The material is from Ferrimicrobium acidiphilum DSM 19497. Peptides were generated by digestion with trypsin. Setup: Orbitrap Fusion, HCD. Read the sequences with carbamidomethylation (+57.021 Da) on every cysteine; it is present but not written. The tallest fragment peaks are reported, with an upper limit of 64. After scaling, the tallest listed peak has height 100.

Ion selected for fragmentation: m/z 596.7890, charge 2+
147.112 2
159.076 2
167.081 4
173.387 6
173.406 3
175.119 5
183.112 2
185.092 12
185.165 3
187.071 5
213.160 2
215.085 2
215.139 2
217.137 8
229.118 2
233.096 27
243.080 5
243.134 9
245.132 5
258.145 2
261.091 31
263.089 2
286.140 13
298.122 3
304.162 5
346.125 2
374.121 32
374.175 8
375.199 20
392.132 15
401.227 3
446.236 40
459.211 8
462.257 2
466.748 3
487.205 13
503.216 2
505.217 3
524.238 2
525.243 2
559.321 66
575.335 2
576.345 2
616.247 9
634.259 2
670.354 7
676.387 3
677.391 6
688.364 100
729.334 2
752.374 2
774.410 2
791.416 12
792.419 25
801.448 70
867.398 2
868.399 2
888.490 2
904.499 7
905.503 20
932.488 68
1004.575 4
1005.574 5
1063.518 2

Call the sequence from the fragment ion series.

The precursor sits at m/z 596.7890 with charge 2+, so the neutral mass is 1191.563 Da.

y ladder, read from the C-terminal end, beginning with water plus a proton (19.018):
y1 175.119: +156.101 = R
y2 304.162: +129.043 = E
y3 375.199: +71.037 = A
y4 446.236: +71.037 = A
y5 559.321: +113.085 = L/I
y6 688.364: +129.043 = E
y7 801.448: +113.084 = L/I
y8 932.488: +131.040 = M
What remains between the final y ion and the whole peptide (MH+)? 260.08 = a gap, perhaps E + M

Starting from a proton (1.007), the b series reads from the N-terminus:
b2 261.091: +260.084 = a gap, perhaps E + M
b3 392.132: +131.041 = M
b4 505.217: +113.085 = L/I
b5 634.259: +129.042 = E

What the steps support is <gap 260.084>MLELAAER; they leave the rest open. Any L could be I.

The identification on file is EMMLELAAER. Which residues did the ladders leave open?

Gap 260.084 -> EM (260.083)
Calculated mass 1191.563 Da; observed 1191.563 Da.

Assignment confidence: 0.99
Interpreted peaks:
* 175.119 = y(1)
* 215.139 = int. LE-CO
* 217.137 = int. ML-CO
* 233.096 = a(2)
* 243.080 = b(2)-H2O
* 243.134 = int. LE
* 245.132 = int. ML
* 261.091 = b(2)
* 263.089 = int. MM
* 304.162 = y(2)
* 374.121 = b(3)-H2O
* 374.175 = int. MLE
* 375.199 = y(3)
* 392.132 = b(3)
* 401.227 = y(7)++
* 446.236 = y(4)
* 466.748 = y(8)++
* 487.205 = b(4)-H2O
* 505.217 = b(4)
* 559.321 = y(5)
* 616.247 = b(5)-H2O
* 634.259 = b(5)
* 670.354 = y(6)-H2O
* 688.364 = y(6)
* 729.334 = b(6)-H2O
* 801.448 = y(7)
* 932.488 = y(8)
Probable second peptide in the scan: ADVLDTLDTVK (2+, m/z 595.32): y(1) 147.112, b(2) 187.071, b(3) 286.140, y(4) 462.257, y(6) 676.387, y(7) 791.416, y(8) 904.499